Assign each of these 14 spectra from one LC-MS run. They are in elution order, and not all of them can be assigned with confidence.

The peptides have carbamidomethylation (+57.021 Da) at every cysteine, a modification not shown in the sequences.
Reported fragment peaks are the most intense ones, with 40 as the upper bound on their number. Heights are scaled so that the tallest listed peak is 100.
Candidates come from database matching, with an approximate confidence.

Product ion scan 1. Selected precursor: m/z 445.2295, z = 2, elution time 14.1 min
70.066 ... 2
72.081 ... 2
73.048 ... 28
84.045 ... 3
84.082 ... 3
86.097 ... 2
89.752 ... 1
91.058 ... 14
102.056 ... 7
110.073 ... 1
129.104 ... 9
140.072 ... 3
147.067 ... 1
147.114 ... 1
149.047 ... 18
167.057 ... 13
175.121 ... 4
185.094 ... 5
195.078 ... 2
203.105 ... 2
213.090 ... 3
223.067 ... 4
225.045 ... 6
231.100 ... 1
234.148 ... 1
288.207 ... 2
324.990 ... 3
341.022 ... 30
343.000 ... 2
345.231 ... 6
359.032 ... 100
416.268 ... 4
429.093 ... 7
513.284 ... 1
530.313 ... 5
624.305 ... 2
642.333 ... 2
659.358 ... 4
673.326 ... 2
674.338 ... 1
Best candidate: ETENAGLR
Assignment confidence: 0.90
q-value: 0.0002 | Organism: Homo sapiens
What each peak is: imm E-H2O = 84.045, imm L/I = 86.097, a1 = 102.056, y1 = 175.121, a2 = 203.105, b2-H2O = 213.090, b2 = 231.100, y2 = 288.207, y3 = 345.231, y4 = 416.268, y5-NH3 = 513.284, y5 = 530.313, y6-NH3 = 642.333, y6 = 659.358

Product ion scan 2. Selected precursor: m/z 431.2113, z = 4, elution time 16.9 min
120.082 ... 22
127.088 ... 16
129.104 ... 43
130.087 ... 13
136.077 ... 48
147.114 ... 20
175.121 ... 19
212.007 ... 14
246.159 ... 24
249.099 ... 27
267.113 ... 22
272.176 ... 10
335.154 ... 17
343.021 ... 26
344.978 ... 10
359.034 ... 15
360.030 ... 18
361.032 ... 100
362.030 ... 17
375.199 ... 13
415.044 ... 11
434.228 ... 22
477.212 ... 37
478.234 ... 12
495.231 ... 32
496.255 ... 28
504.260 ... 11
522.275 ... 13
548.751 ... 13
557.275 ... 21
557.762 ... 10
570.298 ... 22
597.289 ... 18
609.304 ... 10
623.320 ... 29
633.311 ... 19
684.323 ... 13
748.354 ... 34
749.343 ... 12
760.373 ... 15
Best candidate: EHLDPQNQHTFEAR
Assignment confidence: 0.99
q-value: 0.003 | Organism: Homo sapiens
What each peak is: imm F = 120.082, y1 = 175.121, y2 = 246.159, b2-H2O = 249.099, b2 = 267.113, y3 = 375.199, b4-H2O = 477.212, b4 = 495.231, y4-H2O = 504.260, y4 = 522.275, y5 = 623.320, y6 = 760.373

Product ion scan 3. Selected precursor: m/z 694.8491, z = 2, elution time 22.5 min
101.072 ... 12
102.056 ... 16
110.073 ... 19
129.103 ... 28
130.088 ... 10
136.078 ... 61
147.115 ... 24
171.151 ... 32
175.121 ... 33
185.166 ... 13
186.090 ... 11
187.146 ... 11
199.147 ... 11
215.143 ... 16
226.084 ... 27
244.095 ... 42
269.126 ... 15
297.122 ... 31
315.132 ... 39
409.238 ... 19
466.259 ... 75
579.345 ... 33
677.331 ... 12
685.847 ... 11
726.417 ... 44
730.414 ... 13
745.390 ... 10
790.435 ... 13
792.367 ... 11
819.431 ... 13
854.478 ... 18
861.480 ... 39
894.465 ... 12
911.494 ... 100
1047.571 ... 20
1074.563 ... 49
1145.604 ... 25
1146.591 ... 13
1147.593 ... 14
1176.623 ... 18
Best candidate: ENAYGQFIGPHR
Assignment confidence: 0.99
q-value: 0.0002 | Organism: Homo sapiens
What each peak is: imm Q = 101.072, a1 = 102.056, imm H = 110.073, imm Y = 136.078, y1 = 175.121, NA internal = 186.090, b2-H2O = 226.084, b2 = 244.095, b3-H2O = 297.122, b3 = 315.132, y3 = 409.238, y4 = 466.259, y5 = 579.345, parent-H2O^2 = 685.847, y6 = 726.417, y7 = 854.478, y8-NH3 = 894.465, y8 = 911.494, y9 = 1074.563, y10 = 1145.604

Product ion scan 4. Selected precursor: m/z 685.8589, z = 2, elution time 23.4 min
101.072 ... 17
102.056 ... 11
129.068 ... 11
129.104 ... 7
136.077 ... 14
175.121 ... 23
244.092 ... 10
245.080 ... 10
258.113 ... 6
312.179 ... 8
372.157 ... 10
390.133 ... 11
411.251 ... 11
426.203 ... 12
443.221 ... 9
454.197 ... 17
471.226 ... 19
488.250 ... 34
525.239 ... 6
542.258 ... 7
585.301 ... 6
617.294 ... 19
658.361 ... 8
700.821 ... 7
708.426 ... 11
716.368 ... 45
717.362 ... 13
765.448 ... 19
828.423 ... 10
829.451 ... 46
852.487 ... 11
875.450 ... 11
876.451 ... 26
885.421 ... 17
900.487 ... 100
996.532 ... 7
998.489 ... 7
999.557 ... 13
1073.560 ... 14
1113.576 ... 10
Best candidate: GAENVAIVEPSER
Assignment confidence: 0.99
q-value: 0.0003 | Organism: Homo sapiens
What each peak is: a2 = 101.072, imm E = 102.056, b2 = 129.068, y1 = 175.121, b3 = 258.113, b4 = 372.157, b5-NH3 = 454.197, b5 = 471.226, y4 = 488.250, b6-NH3 = 525.239, b6 = 542.258, y5 = 617.294, y6 = 716.368, y7 = 829.451, y8 = 900.487, y9 = 999.557

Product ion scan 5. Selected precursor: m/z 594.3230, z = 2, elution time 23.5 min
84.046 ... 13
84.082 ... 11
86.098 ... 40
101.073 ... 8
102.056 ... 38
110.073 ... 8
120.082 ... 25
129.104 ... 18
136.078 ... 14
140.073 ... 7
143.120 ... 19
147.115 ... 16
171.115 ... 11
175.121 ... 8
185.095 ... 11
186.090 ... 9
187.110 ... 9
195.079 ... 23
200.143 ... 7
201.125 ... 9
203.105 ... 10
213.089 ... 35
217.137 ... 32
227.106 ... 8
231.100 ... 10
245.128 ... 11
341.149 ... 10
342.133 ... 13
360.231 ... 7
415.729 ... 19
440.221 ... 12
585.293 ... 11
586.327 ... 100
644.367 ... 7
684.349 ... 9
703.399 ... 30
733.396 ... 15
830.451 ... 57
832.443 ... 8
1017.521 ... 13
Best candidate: AVGQEPQVFGR
Assignment confidence: 0.65
What each peak is: imm E-H2O = 84.046, imm Q = 101.073, imm E = 102.056, imm F = 120.082, a2 = 143.120, b2 = 171.115, y1 = 175.121, a3 = 200.143, y6 = 703.399, y7 = 832.443, y9 = 1017.521

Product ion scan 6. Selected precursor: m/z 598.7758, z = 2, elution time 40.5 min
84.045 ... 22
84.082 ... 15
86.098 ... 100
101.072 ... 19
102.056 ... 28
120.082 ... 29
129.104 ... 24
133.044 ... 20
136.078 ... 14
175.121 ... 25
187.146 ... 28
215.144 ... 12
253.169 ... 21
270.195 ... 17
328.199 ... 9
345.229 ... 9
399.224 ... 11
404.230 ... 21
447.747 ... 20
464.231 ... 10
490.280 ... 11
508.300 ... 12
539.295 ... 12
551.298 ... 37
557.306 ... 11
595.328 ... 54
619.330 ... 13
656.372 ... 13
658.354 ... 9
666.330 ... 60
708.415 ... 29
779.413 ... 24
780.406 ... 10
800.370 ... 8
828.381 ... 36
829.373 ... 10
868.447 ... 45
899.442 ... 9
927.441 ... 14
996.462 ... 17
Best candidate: EADDFEMAIR
Assignment confidence: 0.60
What each peak is: imm E-H2O = 84.045, imm L/I = 86.098, a1 = 102.056, imm F = 120.082, y1 = 175.121, y2-H2O = 270.195, y4 = 490.280, y5 = 619.330, y8 = 996.462

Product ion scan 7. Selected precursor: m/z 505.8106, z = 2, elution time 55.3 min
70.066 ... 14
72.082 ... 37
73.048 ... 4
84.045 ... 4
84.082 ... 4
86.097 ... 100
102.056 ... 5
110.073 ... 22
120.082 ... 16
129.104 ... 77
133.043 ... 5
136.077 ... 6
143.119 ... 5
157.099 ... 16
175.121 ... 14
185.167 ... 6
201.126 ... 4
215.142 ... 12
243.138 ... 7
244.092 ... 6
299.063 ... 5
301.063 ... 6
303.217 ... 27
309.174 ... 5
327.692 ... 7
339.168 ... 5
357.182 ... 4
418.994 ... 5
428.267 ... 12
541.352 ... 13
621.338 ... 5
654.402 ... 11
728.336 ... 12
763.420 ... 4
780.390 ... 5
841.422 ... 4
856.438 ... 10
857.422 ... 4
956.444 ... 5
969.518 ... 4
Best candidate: ENLLLGVPR
Assignment confidence: 0.40
Next best: ENILLGVPR (prob. 0.40)
What each peak is (top candidate): imm P = 70.066, imm V = 72.082, imm E-H2O = 84.045, imm L/I = 86.097, a1 = 102.056, GV-CO internal = 129.104, GV internal = 157.099, y1 = 175.121, b3-H2O = 339.168, b3 = 357.182, y4 = 428.267, y5 = 541.352

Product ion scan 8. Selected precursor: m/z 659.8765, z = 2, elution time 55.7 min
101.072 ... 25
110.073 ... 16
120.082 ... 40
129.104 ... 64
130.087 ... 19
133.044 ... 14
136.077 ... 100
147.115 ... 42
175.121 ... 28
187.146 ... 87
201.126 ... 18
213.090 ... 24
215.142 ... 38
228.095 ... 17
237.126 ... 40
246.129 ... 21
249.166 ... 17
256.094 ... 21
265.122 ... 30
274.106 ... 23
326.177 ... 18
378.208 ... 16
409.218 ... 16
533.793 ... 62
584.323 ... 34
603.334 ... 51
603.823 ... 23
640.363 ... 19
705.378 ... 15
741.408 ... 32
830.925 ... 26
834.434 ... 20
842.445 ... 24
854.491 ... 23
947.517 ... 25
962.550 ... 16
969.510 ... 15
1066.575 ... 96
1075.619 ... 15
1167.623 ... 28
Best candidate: LPDITKDELFK
Assignment confidence: 0.25
What each peak is: imm F = 120.082, y1-H2O = 129.104, y1-NH3 = 130.087, y1 = 147.115, b3 = 326.177, y10^2 = 603.334

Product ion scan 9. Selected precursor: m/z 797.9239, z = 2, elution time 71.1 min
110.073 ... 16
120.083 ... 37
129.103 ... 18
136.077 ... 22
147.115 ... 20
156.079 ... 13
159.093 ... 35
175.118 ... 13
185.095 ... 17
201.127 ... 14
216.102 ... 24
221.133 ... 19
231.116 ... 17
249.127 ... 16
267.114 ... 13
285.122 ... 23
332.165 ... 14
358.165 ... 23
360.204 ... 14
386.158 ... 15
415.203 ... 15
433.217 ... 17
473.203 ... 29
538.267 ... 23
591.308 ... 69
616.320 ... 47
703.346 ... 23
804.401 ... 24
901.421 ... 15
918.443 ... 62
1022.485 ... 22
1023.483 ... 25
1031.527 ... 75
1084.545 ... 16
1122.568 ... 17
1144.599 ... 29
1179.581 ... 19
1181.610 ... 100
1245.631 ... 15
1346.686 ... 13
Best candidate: FTTTLLNTSPEGWK
Assignment confidence: 0.99
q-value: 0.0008 | Organism: Homo sapiens
What each peak is: imm F = 120.083, y1-H2O = 129.103, y1 = 147.115, imm W = 159.093, SP internal = 185.095, NT internal = 216.102, a2 = 221.133, b2-H2O = 231.116, b2 = 249.127, b3-H2O = 332.165, b4-H2O = 433.217, y5 = 616.320, y6 = 703.346, y7 = 804.401, y8-NH3 = 901.421, y8 = 918.443, y9 = 1031.527, y10 = 1144.599, y11 = 1245.631, y12 = 1346.686

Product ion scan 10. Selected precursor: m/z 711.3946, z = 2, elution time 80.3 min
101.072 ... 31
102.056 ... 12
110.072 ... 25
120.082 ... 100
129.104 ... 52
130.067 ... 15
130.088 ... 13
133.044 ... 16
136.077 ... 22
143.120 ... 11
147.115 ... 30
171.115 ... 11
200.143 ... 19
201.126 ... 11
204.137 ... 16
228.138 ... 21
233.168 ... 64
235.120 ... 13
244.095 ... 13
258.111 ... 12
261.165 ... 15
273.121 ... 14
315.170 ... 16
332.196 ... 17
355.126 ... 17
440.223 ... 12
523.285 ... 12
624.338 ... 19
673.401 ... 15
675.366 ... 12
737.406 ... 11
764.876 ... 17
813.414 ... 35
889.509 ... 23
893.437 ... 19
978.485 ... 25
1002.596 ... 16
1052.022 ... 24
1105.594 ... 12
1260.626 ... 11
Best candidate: TGNFLTLTQAIDK
Assignment confidence: 0.85
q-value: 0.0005 | Organism: Homo sapiens
What each peak is: imm Q = 101.072, imm F = 120.082, y1-H2O = 129.104, y1-NH3 = 130.088, y1 = 147.115, b3 = 273.121, y6 = 675.366, y8 = 889.509, y9 = 1002.596

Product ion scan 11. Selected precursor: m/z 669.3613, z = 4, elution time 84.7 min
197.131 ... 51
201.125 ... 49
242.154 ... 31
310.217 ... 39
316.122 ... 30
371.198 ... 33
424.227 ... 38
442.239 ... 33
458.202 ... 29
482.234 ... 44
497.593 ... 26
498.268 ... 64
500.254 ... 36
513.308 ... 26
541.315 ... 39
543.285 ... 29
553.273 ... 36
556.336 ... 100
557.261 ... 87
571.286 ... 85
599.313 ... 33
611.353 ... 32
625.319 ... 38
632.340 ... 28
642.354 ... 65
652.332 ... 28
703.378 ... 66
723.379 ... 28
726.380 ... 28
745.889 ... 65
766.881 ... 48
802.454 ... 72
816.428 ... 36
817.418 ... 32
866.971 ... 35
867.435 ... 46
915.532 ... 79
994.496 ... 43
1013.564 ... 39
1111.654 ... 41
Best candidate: LSLVLDKDEVAPQSAIHMDLPPER isolated at M+1
Assignment confidence: 0.80
Next best: LSLVLDKDEVAPQ[Deamidated]SAIHMDLPPER (prob. 0.05)
Organism: Homo sapiens
What each peak is (top candidate): b2 = 201.125, y13^3 = 497.593, y4 = 498.268, y5 = 611.353, b12-NH3^2 = 632.340, y6 = 726.380, y13^2 = 745.889, y8 = 994.496, b9 = 1013.564

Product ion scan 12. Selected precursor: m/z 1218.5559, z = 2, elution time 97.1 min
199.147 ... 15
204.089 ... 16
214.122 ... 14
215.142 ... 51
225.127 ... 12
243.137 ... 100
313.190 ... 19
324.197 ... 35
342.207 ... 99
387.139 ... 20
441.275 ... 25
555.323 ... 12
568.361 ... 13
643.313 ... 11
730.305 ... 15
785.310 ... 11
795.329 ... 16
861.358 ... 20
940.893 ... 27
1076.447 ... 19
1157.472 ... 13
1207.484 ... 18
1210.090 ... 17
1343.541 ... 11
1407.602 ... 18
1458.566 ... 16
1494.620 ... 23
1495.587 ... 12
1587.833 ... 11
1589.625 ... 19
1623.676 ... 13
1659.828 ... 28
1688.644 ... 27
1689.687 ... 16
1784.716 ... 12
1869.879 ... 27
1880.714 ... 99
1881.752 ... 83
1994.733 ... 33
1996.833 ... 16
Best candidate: EIVVNPCESSLMSQHWDMVSS isolated at M+1
Assignment confidence: 0.99
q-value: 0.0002 | Organism: Homo sapiens
What each peak is: a2 = 215.142, b2-H2O = 225.127, b2 = 243.137, VVN internal = 313.190, b3-H2O = 324.197, b3 = 342.207, b4 = 441.275, b5 = 555.323, y7 = 861.358, y16^2 = 940.893, y9 = 1076.447, y10 = 1207.484, y12 = 1407.602, y13 = 1494.620, y14 = 1623.676

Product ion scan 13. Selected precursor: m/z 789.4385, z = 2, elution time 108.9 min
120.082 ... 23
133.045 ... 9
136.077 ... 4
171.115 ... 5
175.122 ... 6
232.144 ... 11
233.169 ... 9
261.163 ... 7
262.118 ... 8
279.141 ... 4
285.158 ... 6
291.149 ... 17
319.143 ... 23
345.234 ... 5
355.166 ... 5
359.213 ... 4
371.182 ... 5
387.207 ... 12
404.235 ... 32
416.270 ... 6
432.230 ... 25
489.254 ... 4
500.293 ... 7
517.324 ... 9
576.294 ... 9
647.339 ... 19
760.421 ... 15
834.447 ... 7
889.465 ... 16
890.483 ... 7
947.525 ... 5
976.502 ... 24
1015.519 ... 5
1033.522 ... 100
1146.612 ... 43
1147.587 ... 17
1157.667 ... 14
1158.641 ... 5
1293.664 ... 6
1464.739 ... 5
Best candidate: unidentified

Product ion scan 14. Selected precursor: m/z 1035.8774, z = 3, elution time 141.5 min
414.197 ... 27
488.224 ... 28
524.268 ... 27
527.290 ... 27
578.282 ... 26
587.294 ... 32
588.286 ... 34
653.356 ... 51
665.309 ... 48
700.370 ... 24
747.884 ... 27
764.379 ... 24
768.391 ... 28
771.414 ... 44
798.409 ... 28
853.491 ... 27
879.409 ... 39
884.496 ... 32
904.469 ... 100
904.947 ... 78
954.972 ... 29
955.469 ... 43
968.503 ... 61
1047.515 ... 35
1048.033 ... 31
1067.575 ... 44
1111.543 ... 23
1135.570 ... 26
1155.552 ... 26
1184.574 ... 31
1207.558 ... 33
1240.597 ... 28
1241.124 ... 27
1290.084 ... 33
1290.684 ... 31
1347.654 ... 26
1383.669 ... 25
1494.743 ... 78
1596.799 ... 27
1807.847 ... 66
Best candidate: MGVEAVIALLEATPDTPACVVSLN[Deamidated]GNHAVR
Assignment confidence: 0.90
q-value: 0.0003 | Organism: Homo sapiens
What each peak is: b5 = 488.224, b6 = 587.294, y6 = 653.356, b7 = 700.370, y14^2 = 747.884, y7 = 768.391, b8 = 771.414, y15^2 = 798.409, b9 = 884.496, y18^2 = 954.972, y18^2+i = 955.469, y9 = 968.503, y10 = 1067.575, y21^2 = 1111.543, y14 = 1494.743, y17 = 1807.847

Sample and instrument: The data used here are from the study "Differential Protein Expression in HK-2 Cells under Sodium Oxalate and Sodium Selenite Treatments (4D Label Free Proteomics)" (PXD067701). The sample derives from Homo sapiens. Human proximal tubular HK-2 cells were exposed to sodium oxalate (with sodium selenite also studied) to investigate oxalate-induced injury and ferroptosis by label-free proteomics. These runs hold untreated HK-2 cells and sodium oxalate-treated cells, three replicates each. Urea lysis, FASP trypsin digestion; nanoLC (EASY nLC 1200, 30 cm C18, 150 min gradient) on Q Exactive HF-X, data-dependent acquisition, HCD top 60. Conditions of this sample: strain: HK-2; material: cells; treatment: sodium oxalate. Protease: trypsin. Precursors were fragmented using HCD.